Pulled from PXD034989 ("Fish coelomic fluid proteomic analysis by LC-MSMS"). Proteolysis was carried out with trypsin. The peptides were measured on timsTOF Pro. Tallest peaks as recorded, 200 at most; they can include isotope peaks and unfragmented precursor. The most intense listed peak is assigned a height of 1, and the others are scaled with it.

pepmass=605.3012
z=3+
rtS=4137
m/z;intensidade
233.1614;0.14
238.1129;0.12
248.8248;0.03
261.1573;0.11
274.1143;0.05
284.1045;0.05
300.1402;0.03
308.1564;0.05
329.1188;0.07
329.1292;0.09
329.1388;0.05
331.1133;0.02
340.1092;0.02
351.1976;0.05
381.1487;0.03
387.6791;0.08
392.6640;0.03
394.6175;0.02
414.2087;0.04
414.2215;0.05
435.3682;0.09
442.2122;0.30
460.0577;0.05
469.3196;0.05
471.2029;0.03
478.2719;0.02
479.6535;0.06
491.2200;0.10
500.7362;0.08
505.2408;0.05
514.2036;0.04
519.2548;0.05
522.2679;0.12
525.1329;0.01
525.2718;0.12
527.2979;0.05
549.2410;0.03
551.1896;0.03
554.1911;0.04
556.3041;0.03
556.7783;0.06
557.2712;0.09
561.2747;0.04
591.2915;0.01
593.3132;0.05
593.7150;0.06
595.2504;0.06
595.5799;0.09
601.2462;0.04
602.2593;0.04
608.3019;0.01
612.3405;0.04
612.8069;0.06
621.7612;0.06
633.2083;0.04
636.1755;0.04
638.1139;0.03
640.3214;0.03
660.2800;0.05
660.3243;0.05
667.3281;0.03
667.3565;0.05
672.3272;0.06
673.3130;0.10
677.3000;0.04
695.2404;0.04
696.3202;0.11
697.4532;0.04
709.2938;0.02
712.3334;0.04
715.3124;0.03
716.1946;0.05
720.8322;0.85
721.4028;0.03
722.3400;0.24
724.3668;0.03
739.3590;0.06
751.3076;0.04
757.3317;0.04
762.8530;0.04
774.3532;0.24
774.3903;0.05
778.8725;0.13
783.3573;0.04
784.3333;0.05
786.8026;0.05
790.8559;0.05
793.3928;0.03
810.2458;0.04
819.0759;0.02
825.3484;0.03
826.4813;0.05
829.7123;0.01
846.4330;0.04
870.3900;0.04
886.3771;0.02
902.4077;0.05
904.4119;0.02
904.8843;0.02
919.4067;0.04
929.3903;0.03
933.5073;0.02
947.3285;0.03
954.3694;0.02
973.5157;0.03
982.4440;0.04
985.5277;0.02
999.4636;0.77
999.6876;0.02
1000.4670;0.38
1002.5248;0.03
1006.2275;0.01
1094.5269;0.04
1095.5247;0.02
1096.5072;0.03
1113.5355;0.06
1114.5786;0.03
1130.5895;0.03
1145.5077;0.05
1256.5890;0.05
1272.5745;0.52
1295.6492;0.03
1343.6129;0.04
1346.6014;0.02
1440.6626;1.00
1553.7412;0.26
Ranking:
1. FIIPAC[+57.0215]LPQHDFAER: firm
PTMs: carbamidomethylation on C6; Formula: C83H124N22O22S; Calculated mass: 1812.8981 Da; Mass error: -9.0 ppm; Explained intensity: 54%; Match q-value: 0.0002; Neutral mass: 1812.882 Da; Order taken from the database: F1-I2, H10-D11, F12-R15
Fragment matches: 233.1614 a2, 261.1573 b2, 329.1292 internal-PAC[+57.0215], 381.1487 internal-QHD, 387.6791 y6(2+), 442.2122 internal-IPAC[+57.0215], 491.2200 y8-H2O(2+), 505.2408 y4-NH3, 522.2679 y4, 556.7783 y9(2+), 712.3334 y12-NH3(2+), 720.8322 y12(2+), 757.3317 y6-NH3, 774.3532 y6, 902.4077 y7, 982.4440 y8-NH3, 999.4636 y8, 1000.4670 y8 iso1, 1094.5269 y9-H2O, 1095.5247 y9-H2O iso1, 1272.5745 y10, 1343.6129 y11, 1440.6626 y12, 1553.7412 y13